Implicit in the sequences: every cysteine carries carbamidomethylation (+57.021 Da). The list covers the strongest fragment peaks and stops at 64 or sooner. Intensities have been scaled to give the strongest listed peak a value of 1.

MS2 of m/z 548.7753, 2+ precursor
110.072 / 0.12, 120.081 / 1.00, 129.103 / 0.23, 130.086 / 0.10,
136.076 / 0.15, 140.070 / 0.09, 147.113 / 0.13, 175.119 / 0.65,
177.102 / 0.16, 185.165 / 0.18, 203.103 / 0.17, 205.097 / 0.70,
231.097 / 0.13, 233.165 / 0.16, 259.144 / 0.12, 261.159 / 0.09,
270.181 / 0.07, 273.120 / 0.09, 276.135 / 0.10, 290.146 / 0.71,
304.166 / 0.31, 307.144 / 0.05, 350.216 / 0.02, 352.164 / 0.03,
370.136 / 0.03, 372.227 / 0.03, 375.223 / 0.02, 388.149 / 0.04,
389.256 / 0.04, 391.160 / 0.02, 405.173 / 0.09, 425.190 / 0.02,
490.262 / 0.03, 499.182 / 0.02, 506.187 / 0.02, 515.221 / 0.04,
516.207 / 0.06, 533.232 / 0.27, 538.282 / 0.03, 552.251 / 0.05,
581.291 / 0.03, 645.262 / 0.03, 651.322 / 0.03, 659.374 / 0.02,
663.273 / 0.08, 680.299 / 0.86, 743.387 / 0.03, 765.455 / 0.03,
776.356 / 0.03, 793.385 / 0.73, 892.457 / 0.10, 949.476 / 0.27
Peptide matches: {"FGVLFQDDR": "99%"}
PTMs: none
Calculated mass: 1095.5349 Da
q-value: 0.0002
Taxon: Mus musculus
Annotated peaks:
110.072 / 0.12 = unknown, 120.081 / 1.00 = imm F, 129.103 / 0.23 = unknown, 130.086 / 0.10 = unknown,
136.076 / 0.15 = unknown, 140.070 / 0.09 = unknown, 147.113 / 0.13 = unknown, 175.119 / 0.65 = y1,
177.102 / 0.16 = a2, 185.165 / 0.18 = unknown, 203.103 / 0.17 = unknown, 205.097 / 0.70 = b2,
231.097 / 0.13 = unknown, 233.165 / 0.16 = internal LF-CO, 259.144 / 0.12 = unknown, 261.159 / 0.09 = internal LF,
270.181 / 0.07 = internal GVL, 273.120 / 0.09 = y2-NH3, 276.135 / 0.10 = internal FQ, 290.146 / 0.71 = y2,
304.166 / 0.31 = b3, 307.144 / 0.05 = unknown, 350.216 / 0.02 = unknown, 352.164 / 0.03 = unknown,
370.136 / 0.03 = unknown, 372.227 / 0.03 = unknown, 375.223 / 0.02 = unknown, 388.149 / 0.04 = y3-NH3,
389.256 / 0.04 = unknown, 391.160 / 0.02 = internal FQD, 405.173 / 0.09 = y3, 425.190 / 0.02 = unknown,
490.262 / 0.03 = unknown, 499.182 / 0.02 = unknown, 506.187 / 0.02 = internal FQDD, 515.221 / 0.04 = y4-H2O,
516.207 / 0.06 = y4-NH3, 533.232 / 0.27 = y4, 538.282 / 0.03 = unknown, 552.251 / 0.05 = unknown,
581.291 / 0.03 = unknown, 645.262 / 0.03 = unknown, 651.322 / 0.03 = unknown, 659.374 / 0.02 = unknown,
663.273 / 0.08 = y5-NH3, 680.299 / 0.86 = y5, 743.387 / 0.03 = unknown, 765.455 / 0.03 = unknown,
776.356 / 0.03 = y6-NH3, 793.385 / 0.73 = y6, 892.457 / 0.10 = y7, 949.476 / 0.27 = y8

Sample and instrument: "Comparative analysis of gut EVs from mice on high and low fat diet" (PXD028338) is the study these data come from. Origin (species): Mus musculus. Conditions of this sample: material: small intestine-derived extracellular vesicles; treatment: high-fat diet; extract: ultracentrifugation and sucrose cushion EV pellet. The digest was prepared with trypsin. Instrument used: Q Exactive HF.